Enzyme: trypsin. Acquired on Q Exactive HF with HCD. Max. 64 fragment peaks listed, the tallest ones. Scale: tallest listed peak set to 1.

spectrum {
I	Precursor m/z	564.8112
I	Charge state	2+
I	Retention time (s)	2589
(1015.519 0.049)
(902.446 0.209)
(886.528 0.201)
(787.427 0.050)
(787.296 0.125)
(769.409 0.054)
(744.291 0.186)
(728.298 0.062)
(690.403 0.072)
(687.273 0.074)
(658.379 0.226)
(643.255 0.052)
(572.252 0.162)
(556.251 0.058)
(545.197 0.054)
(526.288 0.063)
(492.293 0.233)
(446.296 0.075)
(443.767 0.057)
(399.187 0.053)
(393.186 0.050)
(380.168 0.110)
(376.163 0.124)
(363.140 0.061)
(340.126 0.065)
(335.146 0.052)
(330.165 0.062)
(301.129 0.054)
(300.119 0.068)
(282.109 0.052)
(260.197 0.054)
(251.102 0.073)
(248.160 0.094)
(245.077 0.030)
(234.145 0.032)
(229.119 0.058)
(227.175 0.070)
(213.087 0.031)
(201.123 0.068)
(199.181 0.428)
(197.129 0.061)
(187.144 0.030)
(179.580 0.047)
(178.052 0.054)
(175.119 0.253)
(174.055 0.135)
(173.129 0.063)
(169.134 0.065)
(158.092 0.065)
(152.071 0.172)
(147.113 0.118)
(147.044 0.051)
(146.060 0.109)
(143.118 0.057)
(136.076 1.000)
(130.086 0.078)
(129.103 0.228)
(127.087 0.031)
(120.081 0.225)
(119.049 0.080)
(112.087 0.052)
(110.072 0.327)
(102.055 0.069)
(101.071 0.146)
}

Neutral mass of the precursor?
1127.608 Da [(m/z − 1.00728) × 2].

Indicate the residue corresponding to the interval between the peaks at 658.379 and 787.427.
A difference of 129.048 is observed; it matches glutamate (E), residue mass 129.043.

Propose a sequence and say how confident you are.
LLDEPDSVIK
Conf.: very high, 99%
Could also be: none in contention

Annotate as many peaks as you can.
102.055 is imm. E, 129.103 is y1-H2O, 130.086 is y1-NH3, 147.113 is y1, 199.181 is a2, 227.175 is b2, 260.197 is y2, 446.296 is y4, 658.379 is y6, 769.409 is y7-H2O, 787.427 is y7, 902.446 is y8, 1015.519 is y9

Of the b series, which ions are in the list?
b2.

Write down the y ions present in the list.
y1, y2, y4, y6, y7, y8 and y9.

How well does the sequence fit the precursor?
Calculated m/z 564.8110 implies an error of +0.4 ppm.

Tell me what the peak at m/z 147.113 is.
Ion y1 is the peak at m/z 147.113: the last residue (K), charge 1+.